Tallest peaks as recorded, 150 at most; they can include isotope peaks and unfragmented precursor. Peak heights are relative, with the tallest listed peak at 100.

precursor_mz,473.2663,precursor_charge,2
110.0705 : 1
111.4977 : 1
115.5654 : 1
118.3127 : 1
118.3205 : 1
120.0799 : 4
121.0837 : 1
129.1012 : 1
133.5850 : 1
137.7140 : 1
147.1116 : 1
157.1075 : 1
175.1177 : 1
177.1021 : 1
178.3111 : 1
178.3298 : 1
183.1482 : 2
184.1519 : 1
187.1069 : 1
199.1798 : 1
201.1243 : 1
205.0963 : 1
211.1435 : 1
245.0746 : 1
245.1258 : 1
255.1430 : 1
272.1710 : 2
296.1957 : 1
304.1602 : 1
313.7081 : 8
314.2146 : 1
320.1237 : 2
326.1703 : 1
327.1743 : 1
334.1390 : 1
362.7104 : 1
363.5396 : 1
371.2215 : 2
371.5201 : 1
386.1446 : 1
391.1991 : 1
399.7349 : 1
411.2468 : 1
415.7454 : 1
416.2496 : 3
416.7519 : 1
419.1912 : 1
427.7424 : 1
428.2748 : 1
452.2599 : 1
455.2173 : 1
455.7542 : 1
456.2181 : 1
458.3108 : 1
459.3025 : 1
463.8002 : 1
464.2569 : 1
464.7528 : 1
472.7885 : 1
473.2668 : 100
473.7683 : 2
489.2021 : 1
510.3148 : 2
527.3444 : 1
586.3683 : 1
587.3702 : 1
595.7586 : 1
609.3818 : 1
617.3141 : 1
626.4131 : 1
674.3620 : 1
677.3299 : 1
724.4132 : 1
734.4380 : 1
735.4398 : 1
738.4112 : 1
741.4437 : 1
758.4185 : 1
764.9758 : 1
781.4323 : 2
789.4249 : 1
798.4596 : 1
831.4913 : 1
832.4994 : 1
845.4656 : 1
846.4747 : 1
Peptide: FGDVVRPR - 99%
PTMs: none
Elemental formula: C42H68N14O11
Precursor mass error: -1.2 ppm
Matched intensity: 84%
Cleavages seen: 7 of 7
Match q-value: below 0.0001
Measured neutral mass: 944.518 Da
Order taken from the database: none
Explained peaks: 120.0799 = F immonium, 121.0837 = F immonium 13C, 157.1075 = y1-H2O, 175.1177 = y1, 177.1021 = a2, 205.0963 = b2, 255.1430 = y2-NH3, 272.1710 = y2, 313.7081 = y5++, 320.1237 = b3, 362.7104 = y6-NH3++, 371.2215 = y6++, 391.1991 = a4, 399.7349 = y7++, 411.2468 = y3-NH3, 419.1912 = b4, 428.2748 = y3, 464.2569 = parent-H2O++, 464.7528 = parent-NH3++, 473.2668 = parent++, 473.7683 = parent++ 13C, 510.3148 = y4-NH3, 527.3444 = y4, 609.3818 = y5-NH3, 626.4131 = y5, 674.3620 = b6, 724.4132 = y6-NH3, 741.4437 = y6, 781.4323 = y7-NH3, 798.4596 = y7

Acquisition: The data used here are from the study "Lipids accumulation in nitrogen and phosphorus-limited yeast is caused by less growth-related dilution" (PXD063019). Organisms in this study: Yarrowia lipolytica and Rhodotorula toruloides. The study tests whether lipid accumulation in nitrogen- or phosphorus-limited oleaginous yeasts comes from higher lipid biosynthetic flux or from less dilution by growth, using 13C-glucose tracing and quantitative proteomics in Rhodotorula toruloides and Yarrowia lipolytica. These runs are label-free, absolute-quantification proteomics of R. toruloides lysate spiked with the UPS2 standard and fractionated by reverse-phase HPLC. Conditions of this sample: strain: IFO0880; material: cells; method: label-free data-dependent acquisition, Orbitrap Fusion Lumos. Enzyme used for proteolysis: trypsin. MS/MS fragmentation: HCD.